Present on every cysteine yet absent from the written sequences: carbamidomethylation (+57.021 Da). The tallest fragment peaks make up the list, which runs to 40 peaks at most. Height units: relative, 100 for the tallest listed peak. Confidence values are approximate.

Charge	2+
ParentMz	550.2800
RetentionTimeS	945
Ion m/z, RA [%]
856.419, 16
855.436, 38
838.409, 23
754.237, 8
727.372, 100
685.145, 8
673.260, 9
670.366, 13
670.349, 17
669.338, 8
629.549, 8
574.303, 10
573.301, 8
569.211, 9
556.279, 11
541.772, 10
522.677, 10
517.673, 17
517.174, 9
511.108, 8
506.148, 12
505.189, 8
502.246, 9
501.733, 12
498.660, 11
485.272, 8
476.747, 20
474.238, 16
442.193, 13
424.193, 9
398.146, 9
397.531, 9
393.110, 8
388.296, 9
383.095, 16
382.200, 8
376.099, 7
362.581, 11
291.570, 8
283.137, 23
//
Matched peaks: 474.238 -> y5, 573.301 -> y6 +V, 670.366 -> y7 +P, 727.372 -> y8 +G, 855.436 -> y9 +Q, 476.747 -> y10^2+ +P, 556.279 -> y6-NH3, 838.409 -> y9-NH3, 541.772 -> parent-NH3^2+, 283.137 -> int PQG
Assignment: FPQGPVGGANR
How sure: very strong
Other contenders: n/a
Explained intensity: 46%; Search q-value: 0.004; Measured neutral mass: 1098.545 Da

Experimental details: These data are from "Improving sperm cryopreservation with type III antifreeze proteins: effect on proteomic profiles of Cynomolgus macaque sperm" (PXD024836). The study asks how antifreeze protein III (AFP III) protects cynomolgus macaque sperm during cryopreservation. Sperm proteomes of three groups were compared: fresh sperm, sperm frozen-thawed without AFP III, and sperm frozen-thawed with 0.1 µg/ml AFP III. Experimental condition: organism: Macaca fascicularis; material: sperm. Proteolysis was carried out with trypsin. Acquired on timsTOF Pro.